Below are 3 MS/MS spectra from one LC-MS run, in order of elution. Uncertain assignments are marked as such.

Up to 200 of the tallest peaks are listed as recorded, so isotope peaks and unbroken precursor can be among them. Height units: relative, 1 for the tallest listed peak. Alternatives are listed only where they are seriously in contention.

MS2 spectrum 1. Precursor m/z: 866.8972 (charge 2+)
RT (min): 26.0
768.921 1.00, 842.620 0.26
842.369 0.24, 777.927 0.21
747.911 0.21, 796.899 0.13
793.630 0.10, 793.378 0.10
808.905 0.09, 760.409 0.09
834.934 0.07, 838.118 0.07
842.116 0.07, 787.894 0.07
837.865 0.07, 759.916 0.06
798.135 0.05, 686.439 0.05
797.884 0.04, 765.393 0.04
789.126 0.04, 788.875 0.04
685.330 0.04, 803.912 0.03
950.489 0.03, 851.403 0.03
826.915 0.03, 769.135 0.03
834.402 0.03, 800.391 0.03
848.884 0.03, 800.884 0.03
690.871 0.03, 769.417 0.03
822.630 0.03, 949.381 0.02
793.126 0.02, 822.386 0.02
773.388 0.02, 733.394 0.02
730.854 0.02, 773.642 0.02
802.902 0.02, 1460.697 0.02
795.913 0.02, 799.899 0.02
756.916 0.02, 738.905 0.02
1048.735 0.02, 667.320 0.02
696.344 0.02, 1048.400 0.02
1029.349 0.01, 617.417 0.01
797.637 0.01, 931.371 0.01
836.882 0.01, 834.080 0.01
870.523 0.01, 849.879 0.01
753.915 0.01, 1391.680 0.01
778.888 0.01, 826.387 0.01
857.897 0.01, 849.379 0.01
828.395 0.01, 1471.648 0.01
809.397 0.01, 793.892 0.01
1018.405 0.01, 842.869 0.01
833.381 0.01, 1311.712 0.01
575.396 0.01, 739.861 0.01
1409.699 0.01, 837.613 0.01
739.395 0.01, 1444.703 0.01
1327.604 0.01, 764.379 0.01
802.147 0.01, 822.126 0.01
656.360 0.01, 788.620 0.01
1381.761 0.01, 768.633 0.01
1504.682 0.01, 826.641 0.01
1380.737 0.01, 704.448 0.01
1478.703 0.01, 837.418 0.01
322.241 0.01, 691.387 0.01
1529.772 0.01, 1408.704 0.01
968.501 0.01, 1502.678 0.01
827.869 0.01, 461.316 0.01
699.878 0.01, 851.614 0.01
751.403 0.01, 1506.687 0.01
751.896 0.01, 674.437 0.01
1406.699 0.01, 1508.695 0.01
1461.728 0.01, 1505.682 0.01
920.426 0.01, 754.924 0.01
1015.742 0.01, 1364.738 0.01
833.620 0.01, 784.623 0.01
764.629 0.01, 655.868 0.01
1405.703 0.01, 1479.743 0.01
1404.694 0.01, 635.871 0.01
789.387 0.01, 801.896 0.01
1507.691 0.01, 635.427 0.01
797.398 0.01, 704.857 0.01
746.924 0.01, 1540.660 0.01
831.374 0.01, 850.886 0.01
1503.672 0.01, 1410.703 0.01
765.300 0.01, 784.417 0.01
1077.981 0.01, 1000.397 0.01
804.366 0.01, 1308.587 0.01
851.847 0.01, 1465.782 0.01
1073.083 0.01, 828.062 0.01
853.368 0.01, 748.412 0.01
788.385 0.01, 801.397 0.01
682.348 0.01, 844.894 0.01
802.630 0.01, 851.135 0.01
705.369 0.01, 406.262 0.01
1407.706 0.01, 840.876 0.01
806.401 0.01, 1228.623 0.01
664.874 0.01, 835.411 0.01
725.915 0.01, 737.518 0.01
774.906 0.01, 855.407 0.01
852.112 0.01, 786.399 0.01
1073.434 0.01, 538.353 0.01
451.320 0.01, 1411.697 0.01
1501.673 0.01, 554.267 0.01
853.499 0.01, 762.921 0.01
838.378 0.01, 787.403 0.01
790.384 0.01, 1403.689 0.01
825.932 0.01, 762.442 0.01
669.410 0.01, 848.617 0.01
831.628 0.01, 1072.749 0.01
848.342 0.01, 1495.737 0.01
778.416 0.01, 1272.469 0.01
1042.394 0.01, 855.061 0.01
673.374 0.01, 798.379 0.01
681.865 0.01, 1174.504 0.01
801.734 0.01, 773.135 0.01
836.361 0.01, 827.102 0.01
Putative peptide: [+304.2071]-RRS[+79.9663]PSPYYS[+79.9663]R
ID confidence: medium
Other candidates: [+304.2071]-RRS[+79.9663]PS[+79.9663]PYYSR (very low)
The peaks do not settle the modification site.
Labelled peaks, taking the likeliest candidate: b(1) (461.316), b(2) (617.417), y(5)-H3PO4 (667.320), b(3)-H3PO4 (686.439), b(8)^2 (696.344), b(9)-H3PO4^2 (730.854), y(5) (765.300), b(3) (784.417), y(7)-H3PO4 (851.403), parent-H2O^2 (857.897), b(5)-H3PO4 (870.523), y(7)-H2O (931.371), y(7) (949.381), b(5)-H2O (950.489), b(5) (968.501), y(8)-H3PO4 (1018.405), y(9)-H3PO4 (1174.504), b(7) (1228.623), y(9) (1272.469), b(8) (1391.680), b(9)-H3PO4 (1460.697), b(9)-H2O (1540.660)

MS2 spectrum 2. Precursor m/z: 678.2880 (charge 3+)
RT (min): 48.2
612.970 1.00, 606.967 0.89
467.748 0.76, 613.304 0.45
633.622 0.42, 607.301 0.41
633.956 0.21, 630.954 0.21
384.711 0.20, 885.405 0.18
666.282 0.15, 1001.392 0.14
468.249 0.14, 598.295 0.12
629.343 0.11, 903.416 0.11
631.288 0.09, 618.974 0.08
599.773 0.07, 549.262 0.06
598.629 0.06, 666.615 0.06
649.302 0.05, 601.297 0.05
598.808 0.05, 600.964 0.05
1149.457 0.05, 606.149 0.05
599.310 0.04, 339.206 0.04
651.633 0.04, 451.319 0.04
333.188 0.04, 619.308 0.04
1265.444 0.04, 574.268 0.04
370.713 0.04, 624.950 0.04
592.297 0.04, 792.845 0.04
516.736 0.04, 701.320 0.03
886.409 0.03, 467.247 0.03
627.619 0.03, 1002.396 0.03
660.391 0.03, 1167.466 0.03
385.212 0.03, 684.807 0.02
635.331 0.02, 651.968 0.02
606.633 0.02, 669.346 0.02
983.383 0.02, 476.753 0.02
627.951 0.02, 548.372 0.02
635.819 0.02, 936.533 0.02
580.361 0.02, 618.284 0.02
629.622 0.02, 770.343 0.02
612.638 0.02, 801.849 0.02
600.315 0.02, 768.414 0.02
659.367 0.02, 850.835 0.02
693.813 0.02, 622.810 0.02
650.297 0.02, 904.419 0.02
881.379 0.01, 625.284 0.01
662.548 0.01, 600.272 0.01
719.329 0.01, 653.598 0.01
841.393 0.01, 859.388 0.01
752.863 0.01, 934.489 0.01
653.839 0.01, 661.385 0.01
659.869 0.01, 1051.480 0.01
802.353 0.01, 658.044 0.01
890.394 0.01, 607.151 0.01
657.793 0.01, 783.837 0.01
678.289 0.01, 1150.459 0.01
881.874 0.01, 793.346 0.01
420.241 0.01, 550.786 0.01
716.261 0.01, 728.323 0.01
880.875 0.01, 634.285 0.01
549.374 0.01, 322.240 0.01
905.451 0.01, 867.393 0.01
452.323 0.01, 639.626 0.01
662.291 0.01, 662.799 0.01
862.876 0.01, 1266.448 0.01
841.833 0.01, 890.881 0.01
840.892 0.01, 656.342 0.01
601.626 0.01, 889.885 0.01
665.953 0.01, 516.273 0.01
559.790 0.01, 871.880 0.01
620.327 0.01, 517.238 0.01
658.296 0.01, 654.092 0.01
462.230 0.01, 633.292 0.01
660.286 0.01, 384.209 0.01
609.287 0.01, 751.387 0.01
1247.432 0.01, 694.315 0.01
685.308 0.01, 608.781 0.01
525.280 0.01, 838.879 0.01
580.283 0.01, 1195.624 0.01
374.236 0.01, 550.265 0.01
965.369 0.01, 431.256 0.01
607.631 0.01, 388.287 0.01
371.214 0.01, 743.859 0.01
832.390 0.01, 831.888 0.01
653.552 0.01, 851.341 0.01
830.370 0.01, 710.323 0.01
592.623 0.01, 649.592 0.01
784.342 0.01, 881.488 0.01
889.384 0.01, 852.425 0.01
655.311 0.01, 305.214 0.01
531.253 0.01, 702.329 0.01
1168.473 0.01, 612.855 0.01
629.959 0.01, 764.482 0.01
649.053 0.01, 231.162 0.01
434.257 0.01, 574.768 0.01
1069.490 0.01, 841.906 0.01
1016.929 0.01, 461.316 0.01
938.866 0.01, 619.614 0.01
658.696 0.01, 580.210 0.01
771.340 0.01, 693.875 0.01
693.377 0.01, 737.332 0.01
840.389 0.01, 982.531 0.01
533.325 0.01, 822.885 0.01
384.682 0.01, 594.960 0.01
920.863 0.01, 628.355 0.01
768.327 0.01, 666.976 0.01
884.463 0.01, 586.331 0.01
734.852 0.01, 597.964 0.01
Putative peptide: [+304.2071]-RFC[+57.0215]PS[+79.9663]PS[+79.9663]TSSEGTR
ID confidence: low
Other candidates: [+304.2071]-RFC[+57.0215]PS[+79.9663]PSTS[+79.9663]SEGTR (low); [+304.2071]-RFC[+57.0215]PS[+79.9663]PST[+79.9663]SSEGTR (very low)
The peaks do not settle the modification site.
Source protein: Deoxycytidine kinase (Dck, P43346) | Location: 7-20
Labelled peaks, taking the likeliest candidate: b(1)^2 (231.162), whole tag (305.214), y(3) (333.188), b(3)^2 (384.711), b(3)^2 iso1 (385.212), b(1) (461.316), y(4) (462.230), b(5)-H3PO4^2 (467.748), b(5)-H3PO4^2 iso1 (468.249), b(6)-H3PO4^2 (516.273), b(5)^2 (516.736), b(5)^2 iso1 (517.238), y(5)-H2O (531.253), y(5) (549.262), y(5) iso1 (550.265), b(7)-H3PO4^2 (599.773), b(7)-H3PO4^2 iso1 (600.272), y(6)-H2O (618.284), b(8)-H3PO4^2 (650.297), parent^3 (678.289), b(9)-H3PO4^2 (693.813), b(9)-H3PO4^2 iso1 (694.315), y(7)-H2O (719.329), b(3)-NH3 (751.387), b(3) (768.414), b(11)-H3PO4^2 (801.849), b(11)-H3PO4^2 iso1 (802.353), b(11)-H2O^2 (841.833), b(11)^2 (850.835), b(11)^2 iso1 (851.341), y(9)-H3PO4 (903.416), y(9)-H3PO4 iso1 (904.419), b(13)-H2O^2 (920.863), b(5)-H3PO4 (934.489), y(9)-H2O (983.383), y(9) (1001.392), y(9) iso1 (1002.396), parent^2 (1016.929), y(11)-H3PO4 (1167.466), y(11)-H3PO4 iso1 (1168.473), y(11)-H2O (1247.432), y(11) (1265.444), y(11) iso1 (1266.448)

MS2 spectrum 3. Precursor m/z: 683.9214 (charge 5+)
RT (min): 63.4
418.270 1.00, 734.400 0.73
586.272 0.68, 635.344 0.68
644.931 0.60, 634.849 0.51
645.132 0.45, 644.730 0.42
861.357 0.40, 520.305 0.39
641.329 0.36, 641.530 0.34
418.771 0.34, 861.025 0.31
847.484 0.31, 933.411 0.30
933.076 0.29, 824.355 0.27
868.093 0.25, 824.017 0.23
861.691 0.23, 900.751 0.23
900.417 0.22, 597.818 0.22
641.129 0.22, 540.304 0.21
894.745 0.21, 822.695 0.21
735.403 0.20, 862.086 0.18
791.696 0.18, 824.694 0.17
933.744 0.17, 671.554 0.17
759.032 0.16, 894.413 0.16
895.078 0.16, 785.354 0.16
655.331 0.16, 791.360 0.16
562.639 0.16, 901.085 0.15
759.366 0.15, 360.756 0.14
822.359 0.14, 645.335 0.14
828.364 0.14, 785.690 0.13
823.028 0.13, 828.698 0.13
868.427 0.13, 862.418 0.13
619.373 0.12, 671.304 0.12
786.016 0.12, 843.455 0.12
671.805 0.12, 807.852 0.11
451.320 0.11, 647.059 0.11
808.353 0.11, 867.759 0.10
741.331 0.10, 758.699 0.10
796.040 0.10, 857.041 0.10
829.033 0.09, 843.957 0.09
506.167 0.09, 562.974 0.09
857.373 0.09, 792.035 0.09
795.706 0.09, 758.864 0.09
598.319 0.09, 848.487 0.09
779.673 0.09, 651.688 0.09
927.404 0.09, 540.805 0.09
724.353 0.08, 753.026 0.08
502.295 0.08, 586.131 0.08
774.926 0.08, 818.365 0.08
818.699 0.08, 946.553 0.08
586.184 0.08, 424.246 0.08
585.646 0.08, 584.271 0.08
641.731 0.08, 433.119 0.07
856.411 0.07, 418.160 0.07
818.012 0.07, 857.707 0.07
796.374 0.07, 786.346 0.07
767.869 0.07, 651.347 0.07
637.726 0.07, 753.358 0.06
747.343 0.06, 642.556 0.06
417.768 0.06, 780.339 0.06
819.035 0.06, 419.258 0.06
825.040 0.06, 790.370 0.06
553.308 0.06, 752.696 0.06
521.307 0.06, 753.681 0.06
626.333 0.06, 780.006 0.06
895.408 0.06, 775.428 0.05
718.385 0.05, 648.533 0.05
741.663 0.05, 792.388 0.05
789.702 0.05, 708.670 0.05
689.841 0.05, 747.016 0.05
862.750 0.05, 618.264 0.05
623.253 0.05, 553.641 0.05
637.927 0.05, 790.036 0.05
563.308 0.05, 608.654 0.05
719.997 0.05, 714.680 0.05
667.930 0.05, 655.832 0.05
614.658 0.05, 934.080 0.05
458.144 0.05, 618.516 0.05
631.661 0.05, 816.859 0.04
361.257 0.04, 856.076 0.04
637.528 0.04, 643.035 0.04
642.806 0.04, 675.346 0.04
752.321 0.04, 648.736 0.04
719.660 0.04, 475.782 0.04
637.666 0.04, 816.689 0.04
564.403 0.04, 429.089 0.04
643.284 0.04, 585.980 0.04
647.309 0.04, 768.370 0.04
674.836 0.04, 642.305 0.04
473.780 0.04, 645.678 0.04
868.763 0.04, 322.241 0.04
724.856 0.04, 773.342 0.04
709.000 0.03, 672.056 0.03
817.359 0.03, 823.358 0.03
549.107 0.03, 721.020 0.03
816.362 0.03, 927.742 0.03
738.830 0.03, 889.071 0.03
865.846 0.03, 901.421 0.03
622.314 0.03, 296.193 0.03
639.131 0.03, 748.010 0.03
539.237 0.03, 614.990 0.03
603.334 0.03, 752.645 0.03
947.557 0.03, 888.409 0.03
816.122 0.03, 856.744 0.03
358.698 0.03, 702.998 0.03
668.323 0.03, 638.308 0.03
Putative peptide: [+304.2071]-NTVDLVNTHHLHSS[+79.9663]S[+79.9663]DDEDDRLK[+304.2071]
ID confidence: medium
Other candidates: [+304.2071]-NTVDLVNTHHLHS[+79.9663]SS[+79.9663]DDEDDRLK[+304.2071] (very low); [+304.2071]-NTVDLVNTHHLHS[+79.9663]S[+79.9663]SDDEDDRLK[+304.2071] (very low)
The peaks do not settle the modification site.
Source protein: Serine/threonine-protein phosphatase 6 regulatory subunit 1 (Ppp6r1, Q7TSI3) | Location: 517-539
Labelled peaks, taking the likeliest candidate: y(3)^2 (360.756), y(3)^2 iso1 (361.257), y(4)^2 (418.270), y(4)^2 iso1 (418.771), b(1) (419.258), y(1) (451.320), y(5)^2 (475.782), b(2)-H2O (502.295), b(2) (520.305), b(2) iso1 (521.307), y(6)^2 (540.304), y(6)^2 iso1 (540.805), b(12)^3 (562.639), b(12)^3 iso1 (562.974), b(12)^3 iso2 (563.308), y(2) (564.403), y(7)^2 (597.818), y(7)^2 iso1 (598.319), b(3) (619.373), y(12)^3 (623.253), y(8)^2 (655.331), y(8)^2 iso1 (655.832), y(9)-H3PO4^2 (689.841), b(10)^2 (718.385), b(4) (734.400), b(4) iso1 (735.403), y(9)^2 (738.830), b(16)^3 (741.331), b(16)^3 iso1 (741.663), y(15)^3 (752.321), y(10)-H3PO4^2 (773.342), b(11)^2 (774.926), b(11)^2 iso1 (775.428), b(17)^3 (779.673), b(17)^3 iso1 (780.006), b(17)^3 iso2 (780.339), y(11)-H3PO4^2 (816.859), y(11)-H3PO4^2 iso1 (817.359), y(17)^3 (824.017), y(17)^3 iso1 (824.355), y(17)^3 iso2 (824.694), b(12)^2 (843.455), b(12)^2 iso1 (843.957), b(5) (847.484), b(5) iso1 (848.487), y(18)^3 (857.041), y(18)^3 iso1 (857.373), y(18)^3 iso2 (857.707), b(19)^3 (861.025), b(19)^3 iso1 (861.357), b(19)^3 iso2 (861.691), y(11)^2 (865.846), y(20)^3 (933.076), y(20)^3 iso1 (933.411), y(20)^3 iso2 (933.744), y(20)^3 iso3 (934.080), b(6) (946.553), b(6) iso1 (947.557)

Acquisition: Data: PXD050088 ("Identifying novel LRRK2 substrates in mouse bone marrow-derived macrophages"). Organism of origin: Mus musculus. The study asks how the Parkinson's disease-linked LRRK2 G2019S variant, and a kinase-dead D1994A mutant, change LRRK2 substrate phosphorylation in mouse bone marrow-derived macrophages after lysosomal damage. Wild-type and mutant macrophages, untreated or treated with LLOMe, were compared by TMTpro 16-plex proteomics and phosphoproteomics with four replicates per condition. Sample details: material: bone marrow-derived macrophages. Protein digestion was performed with trypsin. Tandem mass spectra were obtained on Orbitrap Eclipse by means of CID fragmentation.